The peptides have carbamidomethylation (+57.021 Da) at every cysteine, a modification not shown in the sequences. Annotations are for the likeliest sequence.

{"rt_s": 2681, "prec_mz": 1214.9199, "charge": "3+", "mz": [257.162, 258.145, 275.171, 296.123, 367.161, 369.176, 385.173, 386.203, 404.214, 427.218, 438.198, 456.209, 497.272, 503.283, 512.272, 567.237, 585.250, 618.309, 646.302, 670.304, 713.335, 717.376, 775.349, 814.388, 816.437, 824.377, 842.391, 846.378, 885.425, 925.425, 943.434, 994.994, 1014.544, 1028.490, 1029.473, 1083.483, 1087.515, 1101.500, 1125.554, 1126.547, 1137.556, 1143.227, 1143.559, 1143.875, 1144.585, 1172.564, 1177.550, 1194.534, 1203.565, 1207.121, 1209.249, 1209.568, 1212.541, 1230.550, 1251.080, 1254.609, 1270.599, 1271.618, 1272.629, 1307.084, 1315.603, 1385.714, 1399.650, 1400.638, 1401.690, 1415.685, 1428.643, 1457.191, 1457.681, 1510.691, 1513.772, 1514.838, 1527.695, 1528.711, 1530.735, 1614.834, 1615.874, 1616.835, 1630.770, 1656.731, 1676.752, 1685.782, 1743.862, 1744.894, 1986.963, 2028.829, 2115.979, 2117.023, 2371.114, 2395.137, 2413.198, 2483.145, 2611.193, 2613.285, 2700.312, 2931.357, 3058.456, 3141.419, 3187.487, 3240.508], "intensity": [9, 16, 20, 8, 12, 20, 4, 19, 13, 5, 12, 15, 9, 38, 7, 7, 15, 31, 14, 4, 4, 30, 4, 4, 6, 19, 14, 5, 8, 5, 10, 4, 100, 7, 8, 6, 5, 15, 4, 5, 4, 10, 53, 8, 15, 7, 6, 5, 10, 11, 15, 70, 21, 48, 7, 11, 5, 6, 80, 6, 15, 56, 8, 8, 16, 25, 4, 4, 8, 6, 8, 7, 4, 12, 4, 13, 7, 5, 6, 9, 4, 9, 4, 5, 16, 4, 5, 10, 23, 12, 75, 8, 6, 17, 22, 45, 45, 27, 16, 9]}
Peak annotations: 275.17 = y2 +QK, 404.21 = y3 +E, 503.28 = y4 +V, 618.31 = y5 +D, 717.38 = y6 +V, 816.44 = y7 +V, 1014.54 = y9 +PT, 1272.63 = y11 +EE, 1385.71 = y12 +I, 1614.83 = y14 +TK, 1986.96 = y17 +NEE, 2413.20 = y21, 1207.12 = y21 2+, 1271.62 = y22 2+ +E, 2613.29 = y23 +A, 2700.31 = y24 +S, 3058.46 = y27 +KET, 3187.49 = y28 +E, 385.17 = b4, 456.21 = b5 +A, 585.25 = b6 +E, 713.34 = b7 +K, 842.39 = b8 +E, 943.43 = b9 +T, 1101.50 = b11 +SA, 1230.55 = b12 +E, 1428.64 = b14 +PT, 1527.70 = b15 +V, 1656.73 = b16 +E, 2371.11 = b22, 257.16 = y2-H2O, 258.15 = y2-NH3, 386.20 = y3-H2O, 1126.55 = y10-NH3, 1254.61 = y11-H2O, 1457.19 = y26-NH3 2+, 3240.51 = y29-H2O, 296.12 = b3-H2O, 367.16 = b4-H2O, 438.20 = b5-H2O, 567.24 = b6-H2O, 824.38 = b8-H2O, 925.43 = b9-H2O, 1083.48 = b11-H2O, 1212.54 = b12-H2O, 1510.69 = b15-NH3, 1177.55 = b22-NH3 2+, 2483.15 = b23-NH3, 2611.19 = b24-H2O, 814.39 = a8, 1209.25 = prec-NH3 3+, 369.18 = internal PAAE, 427.22 = internal EPTV, 497.27 = internal PAAEK, 512.27 = internal PTVVD, 670.30 = internal PTVENE, 1457.68 = y26-NH3 2+ 13C
Plausible peptides:
- ESPAAEKETSAEPTVENEETKIEEPTVVDVEQK: 99%
PTMs: none; Formula: C153H248N38O64; Share of listed intensity explained: 67%; Bonds covered: 22 of 32; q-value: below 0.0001; Organism: Sordaria macrospora; Neutral mass: 3641.738 Da; Order not fixed by the main ion series: E1-A4, P13-T14, N17-E19, T20-K21, P25-T26, Q32-K33

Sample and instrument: Organism of origin: Sordaria macrospora. Experimental condition: strain: R19027 (wild type); genotype: wild type; genome: PRJNA391581; material: mycelium; time: 7 days; medium: BMM liquid medium; method: trypsin digestion, pH 8. Digested with trypsin.